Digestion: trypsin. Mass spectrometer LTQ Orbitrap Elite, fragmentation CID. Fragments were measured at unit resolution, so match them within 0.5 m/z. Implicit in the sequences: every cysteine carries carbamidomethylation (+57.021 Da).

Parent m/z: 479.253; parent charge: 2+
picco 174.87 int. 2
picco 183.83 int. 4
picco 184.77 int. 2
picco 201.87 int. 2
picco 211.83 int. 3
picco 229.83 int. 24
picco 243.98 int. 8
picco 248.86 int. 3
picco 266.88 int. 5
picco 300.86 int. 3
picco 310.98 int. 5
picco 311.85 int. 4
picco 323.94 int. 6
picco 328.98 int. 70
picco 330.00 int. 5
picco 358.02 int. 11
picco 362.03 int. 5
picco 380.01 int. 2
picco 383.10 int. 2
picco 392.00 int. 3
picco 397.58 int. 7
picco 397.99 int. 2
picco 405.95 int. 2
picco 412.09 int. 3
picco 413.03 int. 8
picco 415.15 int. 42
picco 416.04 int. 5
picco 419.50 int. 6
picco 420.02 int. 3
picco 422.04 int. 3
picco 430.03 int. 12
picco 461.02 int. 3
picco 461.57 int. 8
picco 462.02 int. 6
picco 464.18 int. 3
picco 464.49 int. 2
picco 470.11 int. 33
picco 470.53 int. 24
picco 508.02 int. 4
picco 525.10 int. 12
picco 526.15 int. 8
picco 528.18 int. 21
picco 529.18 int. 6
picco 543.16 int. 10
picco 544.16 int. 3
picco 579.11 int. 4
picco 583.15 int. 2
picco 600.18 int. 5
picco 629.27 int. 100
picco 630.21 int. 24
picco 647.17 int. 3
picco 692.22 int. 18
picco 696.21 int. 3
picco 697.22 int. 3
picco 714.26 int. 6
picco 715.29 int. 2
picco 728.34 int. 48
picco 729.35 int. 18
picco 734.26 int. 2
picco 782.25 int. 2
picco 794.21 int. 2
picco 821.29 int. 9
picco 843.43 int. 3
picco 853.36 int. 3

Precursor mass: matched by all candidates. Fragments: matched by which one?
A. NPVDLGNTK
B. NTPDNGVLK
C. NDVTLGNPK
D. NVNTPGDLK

Which one? C, NDVTLGNPK. A count of matched b and y ions gives 9 for A, 3 for B, 14 for C and 6 for D.

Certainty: almost certain, 99%
Identified fragments: 243.98 [y2]; 358.02 [y3]; 415.15 [y4]; 528.18 [y5]; 629.27 [y6]; 728.34 [y7]; 843.43 [y8]; 229.83 [b2]; 328.98 [b3]; 430.03 [b4]; 543.16 [b5]; 600.18 [b6]; 714.26 [b7]; 310.98 [b3-H2O]; 412.09 [b4-H2O]; 413.03 [b4-NH3]; 525.10 [b5-H2O]; 583.15 [b6-NH3]; 696.21 [b7-H2O]; 794.21 [b8-NH3]; 201.87 [a2]; 470.11 [p-H2O 2+]; 416.04 [y4 M+1]; 529.18 [y5 M+1]; 544.16 [b5 M+1]; 630.21 [y6 M+1]; 715.29 [b7 M+1]; 729.35 [y7 M+1]